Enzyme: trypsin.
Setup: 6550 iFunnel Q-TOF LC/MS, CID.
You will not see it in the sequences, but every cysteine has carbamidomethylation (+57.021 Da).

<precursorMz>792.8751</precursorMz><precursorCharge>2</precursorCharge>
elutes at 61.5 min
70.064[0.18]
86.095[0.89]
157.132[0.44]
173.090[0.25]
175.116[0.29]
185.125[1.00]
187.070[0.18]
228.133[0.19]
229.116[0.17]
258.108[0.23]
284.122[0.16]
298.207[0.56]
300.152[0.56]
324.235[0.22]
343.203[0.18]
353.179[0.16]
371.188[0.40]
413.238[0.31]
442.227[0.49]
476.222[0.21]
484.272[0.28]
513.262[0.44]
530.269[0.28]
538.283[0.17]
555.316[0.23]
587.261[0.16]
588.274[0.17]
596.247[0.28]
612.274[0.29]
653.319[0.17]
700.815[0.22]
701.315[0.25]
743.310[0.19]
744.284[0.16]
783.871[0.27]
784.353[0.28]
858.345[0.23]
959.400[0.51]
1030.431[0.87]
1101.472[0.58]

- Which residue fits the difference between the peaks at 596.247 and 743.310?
  Measured gap 147.063 versus residue mass 147.068: a match to phenylalanine (F).

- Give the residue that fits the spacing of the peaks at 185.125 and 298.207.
  The spacing comes out at 113.082. That corresponds to leucine or isoleucine (L/I), residue mass 113.084.

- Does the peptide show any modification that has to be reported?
  Nope.

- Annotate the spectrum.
    86.095 L/I immonium
  157.132 a2
  173.090 internal AT
  185.125 b2
  187.070 internal DA
  229.116 internal ID
  258.108 internal DAA
  298.207 b3
  300.152 internal AID
  371.188 internal AIDA
  413.238 b4
  484.272 b5
  555.316 b6
  596.247 y5
  700.815 y13²⁺
  701.315 y13²⁺ iso1
  743.310 y6
  783.871 prec-H2O²⁺
  784.353 prec-NH3²⁺
  858.345 y7
  959.400 y8
  1030.431 y9
  1101.472 y10

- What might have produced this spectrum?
  IAIDAAATDFCMGTK, probability 99%

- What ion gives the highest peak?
  m/z 185.125 = b2; the first 2 residues (IA), charge 1+.

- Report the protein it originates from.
  phosphopyruvate hydratase (L484_022084, W9SDX6, Morus notabilis), residues 289 to 303.

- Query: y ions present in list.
  y5, y6, y7, y8, y9, y10 and y13.

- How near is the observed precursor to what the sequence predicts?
  Computed m/z 792.8735, giving +2.1 ppm error.